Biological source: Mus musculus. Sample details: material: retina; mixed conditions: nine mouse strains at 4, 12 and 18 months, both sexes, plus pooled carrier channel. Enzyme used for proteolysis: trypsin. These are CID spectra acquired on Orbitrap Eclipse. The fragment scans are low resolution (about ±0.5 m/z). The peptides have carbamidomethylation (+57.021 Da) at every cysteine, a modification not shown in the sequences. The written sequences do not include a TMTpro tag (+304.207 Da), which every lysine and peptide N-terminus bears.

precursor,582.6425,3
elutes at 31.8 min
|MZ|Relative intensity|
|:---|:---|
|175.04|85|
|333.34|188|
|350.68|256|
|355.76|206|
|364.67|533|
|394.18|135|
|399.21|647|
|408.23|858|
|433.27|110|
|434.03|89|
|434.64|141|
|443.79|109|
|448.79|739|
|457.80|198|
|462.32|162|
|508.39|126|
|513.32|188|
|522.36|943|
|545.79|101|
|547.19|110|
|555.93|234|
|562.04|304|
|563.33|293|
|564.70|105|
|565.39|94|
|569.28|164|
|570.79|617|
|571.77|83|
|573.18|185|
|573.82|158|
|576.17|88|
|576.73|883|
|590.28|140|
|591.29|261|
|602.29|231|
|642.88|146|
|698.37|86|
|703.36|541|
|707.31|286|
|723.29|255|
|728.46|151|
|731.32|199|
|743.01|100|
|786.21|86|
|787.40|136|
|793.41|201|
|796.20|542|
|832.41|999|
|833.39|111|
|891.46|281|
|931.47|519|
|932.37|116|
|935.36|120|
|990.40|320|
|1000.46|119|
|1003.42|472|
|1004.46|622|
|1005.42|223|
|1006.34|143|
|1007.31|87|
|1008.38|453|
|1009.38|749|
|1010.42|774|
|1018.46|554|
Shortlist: {"QGTHSVEIQEASR": "99%"}
PTMs: only the fixed ones
Monoisotopic mass: 1744.9029 Da
Precursor error: +1.6 ppm
Explained intensity: 47%
Bonds covered: 11 of 12
Observed mass: 1744.906 Da
Stretches of unproven order: G2-T3
Labelled peaks: 175.04 y1, 364.67 b4(2+), 408.23 b5(2+), 433.27 b1, 448.79 b6-H2O(2+), 462.32 a2 or y4, 513.32 b7-H2O(2+), 522.36 b7(2+), 563.33 a3, 576.73 precursor-H2O(3+), 590.28 y5, 591.29 b3, 642.88 b9(2+), 698.37 b10-H2O(2+), 703.36 y6, 707.31 b10(2+), 728.46 b4, 743.01 b11(2+), 787.40 a5, 832.41 y7, 833.39 y7 13C, 931.47 y8, 932.37 y8 13C, 1018.46 y9